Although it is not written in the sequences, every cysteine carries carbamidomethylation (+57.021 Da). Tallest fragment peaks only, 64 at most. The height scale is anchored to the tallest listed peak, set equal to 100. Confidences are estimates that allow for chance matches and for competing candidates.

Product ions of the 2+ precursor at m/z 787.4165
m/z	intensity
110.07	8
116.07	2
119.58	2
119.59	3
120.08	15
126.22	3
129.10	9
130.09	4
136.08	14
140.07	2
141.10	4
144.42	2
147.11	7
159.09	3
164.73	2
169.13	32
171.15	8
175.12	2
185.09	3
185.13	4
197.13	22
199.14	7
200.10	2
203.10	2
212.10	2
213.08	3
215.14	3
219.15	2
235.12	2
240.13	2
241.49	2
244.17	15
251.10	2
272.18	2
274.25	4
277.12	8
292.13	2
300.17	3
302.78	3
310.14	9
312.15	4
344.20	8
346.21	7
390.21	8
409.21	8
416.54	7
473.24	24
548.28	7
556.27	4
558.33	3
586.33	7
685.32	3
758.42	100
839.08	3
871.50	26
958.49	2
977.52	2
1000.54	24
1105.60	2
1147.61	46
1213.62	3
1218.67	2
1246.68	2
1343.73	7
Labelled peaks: 175.12 (y1), 390.21 (y4), 548.28 (y6), 758.42 (y8), 871.50 (y9), 1000.54 (y10), 1147.61 (y11), 1246.68 (y12), 1343.73 (y13), 213.08 (b2-H2O), 310.14 (b3-H2O), 409.21 (b4-H2O), 556.27 (b5-H2O), 685.32 (b6-H2O), 203.10 (a2), 169.13 (PV-CO internal), 197.13 (PV internal), 277.12 (FE internal), 344.20 (PVF internal), 473.24 (PVFE internal), 586.33 (PVFEL internal), 120.08 (immonium F)
Candidates: {"ETPVFELPLSASAGR": 0.99}
Modifications: none | Intensity explained: 68% | Bond coverage: 9 of 14 | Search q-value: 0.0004 | From protein: Beta-galactosidase (Ect3, Q9VGE7) | Protein positions: 452-466 | Species: Drosophila melanogaster

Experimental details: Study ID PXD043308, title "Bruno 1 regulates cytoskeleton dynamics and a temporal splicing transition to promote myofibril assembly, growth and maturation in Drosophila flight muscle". Organism of origin: Drosophila melanogaster. Sample conditions: material: flight muscle. The protein sample was treated with trypsin for digestion. For these measurements the instrument was Q Exactive HF and fragmentation was done by HCD.